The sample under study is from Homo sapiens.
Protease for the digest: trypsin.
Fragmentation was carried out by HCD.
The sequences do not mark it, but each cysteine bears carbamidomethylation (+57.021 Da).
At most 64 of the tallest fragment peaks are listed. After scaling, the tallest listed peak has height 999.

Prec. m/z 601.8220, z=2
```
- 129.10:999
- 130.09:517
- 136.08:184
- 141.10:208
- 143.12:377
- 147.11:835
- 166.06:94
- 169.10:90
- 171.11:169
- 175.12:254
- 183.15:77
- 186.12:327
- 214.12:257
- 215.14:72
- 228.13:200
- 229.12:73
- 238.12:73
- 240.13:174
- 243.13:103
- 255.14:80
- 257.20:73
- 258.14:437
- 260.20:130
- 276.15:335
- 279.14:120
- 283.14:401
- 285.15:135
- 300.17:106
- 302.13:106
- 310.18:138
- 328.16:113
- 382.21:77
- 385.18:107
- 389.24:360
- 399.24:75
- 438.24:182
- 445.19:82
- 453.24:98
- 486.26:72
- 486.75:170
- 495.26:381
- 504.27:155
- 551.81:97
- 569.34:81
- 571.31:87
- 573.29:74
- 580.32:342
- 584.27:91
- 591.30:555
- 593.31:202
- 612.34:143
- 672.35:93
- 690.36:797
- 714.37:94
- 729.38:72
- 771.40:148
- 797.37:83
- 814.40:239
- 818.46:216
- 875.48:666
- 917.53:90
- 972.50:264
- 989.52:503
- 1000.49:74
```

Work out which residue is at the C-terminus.
Lysine, symbol K.

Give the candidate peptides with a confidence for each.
{"[Carbamyl]-GLNGKVSDLEK": "99%"}

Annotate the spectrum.
129.10 → y1-H2O
130.09 → y1-NH3
147.11 → y1
186.12 → a2
214.12 → b2
215.14 → internal-LE-CO
228.13 → internal-LN
229.12 → internal-DL
243.13 → internal-LE
258.14 → y2-H2O
276.15 → y2
285.15 → internal-LNG
300.17 → a3
302.13 → internal-VSD
328.16 → b3
385.18 → b4
389.24 → y3
399.24 → internal-NGKV
438.24 → y8 2+
445.19 → internal-SDLE
486.75 → y9-NH3 2+
495.26 → y9 2+
504.27 → y4
551.81 → y10 2+
573.29 → y5-H2O
591.30 → y5
593.31 → p-NH3 2+
612.34 → b6
672.35 → y6-H2O
690.36 → y6
797.37 → b8-NH3
814.40 → b8
818.46 → y7
875.48 → y8
972.50 → y9-NH3
989.52 → y9